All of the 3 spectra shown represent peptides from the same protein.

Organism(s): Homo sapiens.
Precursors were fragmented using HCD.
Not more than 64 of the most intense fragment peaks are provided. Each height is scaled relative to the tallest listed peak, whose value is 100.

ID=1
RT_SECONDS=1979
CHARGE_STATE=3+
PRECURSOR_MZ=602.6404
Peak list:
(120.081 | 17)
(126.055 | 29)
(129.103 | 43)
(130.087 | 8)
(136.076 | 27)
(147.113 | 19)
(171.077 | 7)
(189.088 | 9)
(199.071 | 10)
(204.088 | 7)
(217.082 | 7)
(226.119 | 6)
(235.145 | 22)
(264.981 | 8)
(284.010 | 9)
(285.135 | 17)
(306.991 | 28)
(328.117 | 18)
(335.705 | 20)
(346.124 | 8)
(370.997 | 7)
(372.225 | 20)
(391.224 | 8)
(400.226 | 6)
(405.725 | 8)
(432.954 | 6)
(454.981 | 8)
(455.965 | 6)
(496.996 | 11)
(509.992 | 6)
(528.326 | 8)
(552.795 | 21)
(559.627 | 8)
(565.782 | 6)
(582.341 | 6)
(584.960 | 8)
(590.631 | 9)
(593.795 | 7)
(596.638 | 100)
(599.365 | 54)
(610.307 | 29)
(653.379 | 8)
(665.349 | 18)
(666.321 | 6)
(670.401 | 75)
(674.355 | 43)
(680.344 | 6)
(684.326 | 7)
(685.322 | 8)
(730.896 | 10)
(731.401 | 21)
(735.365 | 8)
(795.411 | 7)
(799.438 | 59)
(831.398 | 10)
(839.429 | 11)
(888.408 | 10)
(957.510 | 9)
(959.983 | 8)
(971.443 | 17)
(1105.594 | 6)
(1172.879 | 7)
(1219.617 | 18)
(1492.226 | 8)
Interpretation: Q[+0.9840]SELKDFGTEAARPQK (99%)
Assigned peaks: precursor-H2O+++ (596.638), y6+ (670.401), y7+ (799.438), y5+ (599.365), y1-H2O+ (129.103), y12++ (674.355), y11++ (610.307), y10++ (552.795), y6++ (335.705), y3+ (372.225), y1+ (147.113), y11+ (1219.617), b3-H2O+ (328.117), y12-H2O++ (665.349), F immonium (120.081), b8-H2O+ (888.408), b2-H2O+ (199.071), y13++ (730.896), b7-H2O+ (831.398), y9+ (957.510), a2+ (189.088), y1-NH3+ (130.087), y7-H2O++ (391.224), y15+++ (559.627), y6-NH3+ (653.379), y4+ (528.326), b3+ (346.124), b6-H2O+ (684.326), y14++ (795.411), b2+ (217.082), y5-NH3+ (582.341), int PQ (226.119), y7++ (400.226)

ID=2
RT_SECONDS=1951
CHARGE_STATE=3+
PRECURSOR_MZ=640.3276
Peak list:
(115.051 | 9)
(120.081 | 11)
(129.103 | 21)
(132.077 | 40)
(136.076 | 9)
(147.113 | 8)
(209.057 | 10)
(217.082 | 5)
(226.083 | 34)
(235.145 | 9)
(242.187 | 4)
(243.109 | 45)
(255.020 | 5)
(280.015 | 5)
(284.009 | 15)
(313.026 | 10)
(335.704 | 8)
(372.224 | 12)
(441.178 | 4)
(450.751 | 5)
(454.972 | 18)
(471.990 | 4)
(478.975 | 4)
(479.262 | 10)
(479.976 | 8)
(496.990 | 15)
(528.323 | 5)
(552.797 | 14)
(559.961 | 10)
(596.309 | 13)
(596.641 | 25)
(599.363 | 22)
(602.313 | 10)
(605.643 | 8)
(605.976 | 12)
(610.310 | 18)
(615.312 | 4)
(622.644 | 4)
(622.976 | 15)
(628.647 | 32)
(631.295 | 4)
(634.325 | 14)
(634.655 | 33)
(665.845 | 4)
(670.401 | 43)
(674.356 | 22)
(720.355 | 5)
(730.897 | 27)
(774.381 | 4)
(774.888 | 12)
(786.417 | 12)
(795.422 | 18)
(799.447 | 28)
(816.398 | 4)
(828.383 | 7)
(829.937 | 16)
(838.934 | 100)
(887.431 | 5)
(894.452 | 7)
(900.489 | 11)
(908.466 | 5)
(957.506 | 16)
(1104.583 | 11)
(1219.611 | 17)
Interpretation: NQSELKDFGTEAARPQK (99%)
Assigned peaks: y15++ (838.934), b2+ (243.109), y6+ (670.401), b2-NH3+ (226.083), precursor-NH3+++ (634.655), y7+ (799.447), y13++ (730.897), y5+ (599.363), y12++ (674.356), y1-H2O+ (129.103), y14++ (795.422), y11++ (610.310), y11+ (1219.611), y15-H2O++ (829.937), y9+ (957.506), y10++ (552.797), precursor-H2O+++ (634.325), y14-H2O++ (786.417), y3+ (372.224), F immonium (120.081), y10+ (1104.583), y8+ (900.489), y9++ (479.262), y16+++ (602.313), y6++ (335.704), y1+ (147.113), y16-NH3++ (894.452), y8++ (450.751), int SE (217.082), y4+ (528.323), int LK (242.187), b4-H2O+ (441.178), y12-NH3++ (665.845), b14++ (774.381)

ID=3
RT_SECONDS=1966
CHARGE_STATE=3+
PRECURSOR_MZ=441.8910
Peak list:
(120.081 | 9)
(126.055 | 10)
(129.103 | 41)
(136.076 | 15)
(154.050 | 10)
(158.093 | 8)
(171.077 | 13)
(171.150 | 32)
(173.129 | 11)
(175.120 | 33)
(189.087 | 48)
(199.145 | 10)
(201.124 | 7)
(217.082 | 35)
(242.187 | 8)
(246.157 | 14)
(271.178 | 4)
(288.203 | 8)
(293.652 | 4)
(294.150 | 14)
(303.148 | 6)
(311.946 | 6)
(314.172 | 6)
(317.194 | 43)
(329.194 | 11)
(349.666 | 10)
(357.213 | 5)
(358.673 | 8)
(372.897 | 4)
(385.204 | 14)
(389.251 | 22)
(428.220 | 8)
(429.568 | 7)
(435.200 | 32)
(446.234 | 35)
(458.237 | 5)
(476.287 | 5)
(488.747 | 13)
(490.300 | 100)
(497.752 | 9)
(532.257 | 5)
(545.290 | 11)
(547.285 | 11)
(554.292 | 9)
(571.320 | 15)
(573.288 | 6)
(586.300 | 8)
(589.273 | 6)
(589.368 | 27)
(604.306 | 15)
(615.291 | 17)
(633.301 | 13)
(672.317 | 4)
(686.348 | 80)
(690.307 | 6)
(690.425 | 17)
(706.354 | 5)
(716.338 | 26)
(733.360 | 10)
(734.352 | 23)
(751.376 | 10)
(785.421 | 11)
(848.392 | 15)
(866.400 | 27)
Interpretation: SELKDFGTEAAR (99%)
Assigned peaks: a2+ (189.087), y3+ (317.194), y4+ (446.234), b2+ (217.082), y1+ (175.120), y8+ (866.400), y7-NH3+ (734.352), y8-H2O+ (848.392), y6+ (604.306), y2+ (246.157), y9-H2O++ (488.747), y5+ (547.285), y10-H2O++ (545.290), y7-H2O+ (733.360), y7+ (751.376), y9++ (497.752), F immonium (120.081), y10++ (554.292), y1-NH3+ (158.093), y6-H2O+ (586.300), b5+ (573.288), int LKD (357.213), y6-H2O++ (293.652)

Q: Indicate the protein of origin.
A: Sclerostin (SOST, Q9BQB4).

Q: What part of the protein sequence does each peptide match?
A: NQSELKDFGTEAARPQK (175-191), QSELKDFGTEAARPQK (176-191), SELKDFGTEAAR (177-188).

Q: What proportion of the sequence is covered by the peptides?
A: The protein has 213 residues and they cover 17 of them (8%).